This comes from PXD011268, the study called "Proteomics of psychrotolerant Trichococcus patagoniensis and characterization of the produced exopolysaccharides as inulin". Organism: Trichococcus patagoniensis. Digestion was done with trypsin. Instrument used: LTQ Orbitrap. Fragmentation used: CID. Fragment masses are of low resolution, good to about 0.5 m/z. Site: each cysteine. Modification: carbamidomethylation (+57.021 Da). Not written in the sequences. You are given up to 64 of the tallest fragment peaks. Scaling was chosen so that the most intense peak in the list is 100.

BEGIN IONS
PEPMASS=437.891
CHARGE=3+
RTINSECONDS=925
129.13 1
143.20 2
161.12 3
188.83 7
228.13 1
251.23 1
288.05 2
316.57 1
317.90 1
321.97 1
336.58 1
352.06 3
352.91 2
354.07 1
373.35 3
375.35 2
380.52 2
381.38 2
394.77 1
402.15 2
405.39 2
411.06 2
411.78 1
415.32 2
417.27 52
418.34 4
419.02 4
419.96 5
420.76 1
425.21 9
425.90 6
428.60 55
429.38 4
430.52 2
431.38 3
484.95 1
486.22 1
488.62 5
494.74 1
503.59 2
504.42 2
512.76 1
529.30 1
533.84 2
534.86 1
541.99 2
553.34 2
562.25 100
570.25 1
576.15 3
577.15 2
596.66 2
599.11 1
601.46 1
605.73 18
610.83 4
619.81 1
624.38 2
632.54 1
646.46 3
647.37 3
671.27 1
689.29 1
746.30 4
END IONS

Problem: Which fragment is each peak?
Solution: 417.27 = y3 | 431.38 = y7++ | 562.25 = y9++ | 605.73 = y10++ | 161.12 = a2 | 418.34 = y3 M+1

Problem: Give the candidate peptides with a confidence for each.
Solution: TSFDTQKSELR
Assignment confidence: confident

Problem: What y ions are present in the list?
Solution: y3, y7, y9 and y10.

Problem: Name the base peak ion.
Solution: For m/z 562.25, the assignment is y9++: the last 9 residues (FDTQKSELR), charge 2+.

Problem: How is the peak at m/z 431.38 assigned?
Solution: Ion: y7++. m/z: 431.38. Corresponds to the last 7 residues (TQKSELR), charge 2+.

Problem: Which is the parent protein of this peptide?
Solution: ATP-dependent RNA helicase DbpA (dbpA, A0A2T5IB93), residues 110 to 120.